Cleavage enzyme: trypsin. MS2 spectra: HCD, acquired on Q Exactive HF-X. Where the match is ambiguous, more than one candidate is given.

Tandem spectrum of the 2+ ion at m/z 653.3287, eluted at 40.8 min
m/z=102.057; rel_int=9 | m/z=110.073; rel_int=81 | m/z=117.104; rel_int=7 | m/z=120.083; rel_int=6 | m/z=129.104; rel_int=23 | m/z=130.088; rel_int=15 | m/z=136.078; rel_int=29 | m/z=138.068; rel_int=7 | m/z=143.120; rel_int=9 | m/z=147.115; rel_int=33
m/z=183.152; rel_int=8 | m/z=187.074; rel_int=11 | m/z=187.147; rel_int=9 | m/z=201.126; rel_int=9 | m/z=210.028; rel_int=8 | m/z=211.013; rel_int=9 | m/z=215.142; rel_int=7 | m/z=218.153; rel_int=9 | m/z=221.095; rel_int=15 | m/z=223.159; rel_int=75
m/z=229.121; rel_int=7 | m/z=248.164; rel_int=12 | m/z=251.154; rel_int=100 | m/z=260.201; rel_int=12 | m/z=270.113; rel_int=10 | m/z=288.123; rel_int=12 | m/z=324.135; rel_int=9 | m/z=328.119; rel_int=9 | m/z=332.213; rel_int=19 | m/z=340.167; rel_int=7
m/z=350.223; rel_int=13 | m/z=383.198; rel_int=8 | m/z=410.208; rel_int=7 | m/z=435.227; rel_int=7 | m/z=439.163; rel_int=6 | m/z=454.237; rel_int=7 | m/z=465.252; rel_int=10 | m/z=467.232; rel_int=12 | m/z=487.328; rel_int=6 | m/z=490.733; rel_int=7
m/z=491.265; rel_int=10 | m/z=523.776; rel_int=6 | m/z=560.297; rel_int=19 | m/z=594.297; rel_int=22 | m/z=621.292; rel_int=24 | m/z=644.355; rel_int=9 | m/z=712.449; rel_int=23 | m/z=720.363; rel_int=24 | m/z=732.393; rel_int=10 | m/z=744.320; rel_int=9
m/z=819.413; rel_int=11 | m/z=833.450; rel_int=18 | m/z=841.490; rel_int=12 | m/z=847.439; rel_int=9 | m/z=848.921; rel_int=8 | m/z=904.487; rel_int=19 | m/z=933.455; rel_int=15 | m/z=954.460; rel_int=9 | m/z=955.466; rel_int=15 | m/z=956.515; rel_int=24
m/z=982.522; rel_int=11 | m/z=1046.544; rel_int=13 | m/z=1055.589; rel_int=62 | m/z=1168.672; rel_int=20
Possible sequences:
#1 DAHDLETLYTK: 75%
Annotation: 102.057 is imm E; 110.073 is imm H; 129.104 is y1-H2O; 130.088 is y1-NH3; 136.078 is imm Y; 147.115 is y1; 187.074 is b2; 248.164 is y2; 324.135 is b3; 439.163 is b4; 560.297 is y9²⁺; 982.522 is y8